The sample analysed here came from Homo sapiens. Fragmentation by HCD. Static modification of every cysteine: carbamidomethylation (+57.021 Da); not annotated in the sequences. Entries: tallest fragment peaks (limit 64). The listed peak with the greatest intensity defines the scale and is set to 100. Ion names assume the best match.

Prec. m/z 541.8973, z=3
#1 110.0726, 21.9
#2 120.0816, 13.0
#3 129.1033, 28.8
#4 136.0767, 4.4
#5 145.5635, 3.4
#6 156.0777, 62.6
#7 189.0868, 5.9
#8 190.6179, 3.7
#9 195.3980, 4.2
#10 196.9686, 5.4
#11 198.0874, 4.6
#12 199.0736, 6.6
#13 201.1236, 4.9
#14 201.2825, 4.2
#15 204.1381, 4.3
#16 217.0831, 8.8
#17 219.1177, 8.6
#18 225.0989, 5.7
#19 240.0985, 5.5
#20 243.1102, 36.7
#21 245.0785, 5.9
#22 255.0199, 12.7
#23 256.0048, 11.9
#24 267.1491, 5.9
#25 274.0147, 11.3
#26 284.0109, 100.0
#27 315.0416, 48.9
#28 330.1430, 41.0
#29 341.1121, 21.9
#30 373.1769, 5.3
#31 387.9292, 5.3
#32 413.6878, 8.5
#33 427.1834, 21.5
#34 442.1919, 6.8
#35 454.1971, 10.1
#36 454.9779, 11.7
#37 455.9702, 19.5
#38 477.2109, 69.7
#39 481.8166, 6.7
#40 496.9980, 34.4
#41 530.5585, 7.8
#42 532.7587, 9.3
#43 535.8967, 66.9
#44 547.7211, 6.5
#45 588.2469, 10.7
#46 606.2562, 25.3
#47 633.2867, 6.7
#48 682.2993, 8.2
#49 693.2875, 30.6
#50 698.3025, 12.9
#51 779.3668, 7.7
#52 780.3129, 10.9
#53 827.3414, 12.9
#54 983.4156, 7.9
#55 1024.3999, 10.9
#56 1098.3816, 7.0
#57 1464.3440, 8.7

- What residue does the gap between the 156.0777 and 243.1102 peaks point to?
  A gap of 87.0325 fits serine (S), residue mass 87.0320.

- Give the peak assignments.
  y4 = 477.2109 | prec-H2O^3 = 535.8967 | y1 = 156.0777 | y3 = 330.1430 | y2 = 243.1102 | y6 = 693.2875 | y5 = 606.2562 | b3-H2O = 341.1121 | H immonium = 110.0726 | F immonium = 120.0816 | b6-NH3 = 698.3025 | b7-NH3 = 827.3414 | y7 = 780.3129 | y9 = 1024.3999 | y5-H2O = 588.2469 | b4-H2O = 454.1971 | ES internal = 217.0831 | b7-H2O^2 = 413.6878 | y11^2 = 633.2867 | ES-H2O internal = 199.0736 | DE internal = 245.0785 | ES-CO internal = 189.0868 | y2-H2O = 225.0989 | KDE internal = 373.1769

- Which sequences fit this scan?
  QDDIKDESSEFSSH (0.99)

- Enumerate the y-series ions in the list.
  y1, y2, y3, y4, y5, y6, y7, y9 and y11.

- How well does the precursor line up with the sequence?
  The mass error is +0.3 ppm, as the calculated m/z is 541.8972.